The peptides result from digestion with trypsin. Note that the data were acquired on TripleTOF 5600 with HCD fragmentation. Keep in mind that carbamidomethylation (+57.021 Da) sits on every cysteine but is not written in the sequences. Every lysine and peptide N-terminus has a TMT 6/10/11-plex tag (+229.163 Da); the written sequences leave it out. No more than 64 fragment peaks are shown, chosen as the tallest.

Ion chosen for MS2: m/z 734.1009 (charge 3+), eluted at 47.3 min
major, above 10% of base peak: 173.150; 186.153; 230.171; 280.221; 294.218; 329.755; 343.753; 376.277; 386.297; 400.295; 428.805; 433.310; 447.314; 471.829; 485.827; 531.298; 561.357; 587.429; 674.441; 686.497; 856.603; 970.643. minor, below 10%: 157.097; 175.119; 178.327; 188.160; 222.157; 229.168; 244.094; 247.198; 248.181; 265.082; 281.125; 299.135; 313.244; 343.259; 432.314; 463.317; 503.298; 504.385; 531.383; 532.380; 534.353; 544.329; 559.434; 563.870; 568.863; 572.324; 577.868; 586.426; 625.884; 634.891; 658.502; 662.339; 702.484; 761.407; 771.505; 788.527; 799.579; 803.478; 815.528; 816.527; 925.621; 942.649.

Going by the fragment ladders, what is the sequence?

Precursor at m/z 734.1009 and 3+, hence neutral mass 2199.281 Da.

y ladder (C-terminus first), start = water + proton (19.018):
y1 376.277: +357.259 = K(+229.16)
y2 447.314: +71.037 = A
y3 561.357: +114.043 = N
y4 674.441: +113.084 = L/I
y5 803.478: +129.037 = E
End of the y ladder to MH+: 1396.81 = an unassigned stretch

b ions in order from the N-terminus, measured from a proton (1.007):
b1 587.429: +586.422 = K(+229.16) with the terminal +229.16
b2 686.497: +99.068 = V
b3 799.579: +113.082 = L/I
b4 856.603: +57.024 = G
b5 970.643: +114.040 = N

The complement of y 803.478 lies 427.17 from b 970.643: an unassigned stretch

Reading, N- to C-terminus: KVLGN(427.17 Da)ELNAK (unresolved stretches are given as masses). L is written for L/I.

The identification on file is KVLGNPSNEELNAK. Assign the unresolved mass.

Gap 427.17 -> PSNE (427.170)
The whole peptide comes to 2199.283 Da, against 2199.281 measured.

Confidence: 99%
Fragment ions: 376.277 (y1), 447.314 (y2), 561.357 (y3), 674.441 (y4), 803.478 (y5), 587.429 (b1), 294.218 (b1^2+), 686.497 (b2), 343.753 (b2^2+), 799.579 (b3), 400.295 (b3^2+), 856.603 (b4), 428.805 (b4^2+), 970.643 (b5), 485.827 (b5^2+), 534.353 (b6^2+), 577.868 (b7^2+), 634.891 (b8^2+), 544.329 (y3-17), 568.863 (b7-18^2+), 625.884 (b8-18^2+), 559.434 (a1), 658.502 (a2), 942.649 (a5), 244.094 (internal-NE), 281.125 (internal-NPS-18), 299.135 (internal-NPS), 230.171 (whole tag)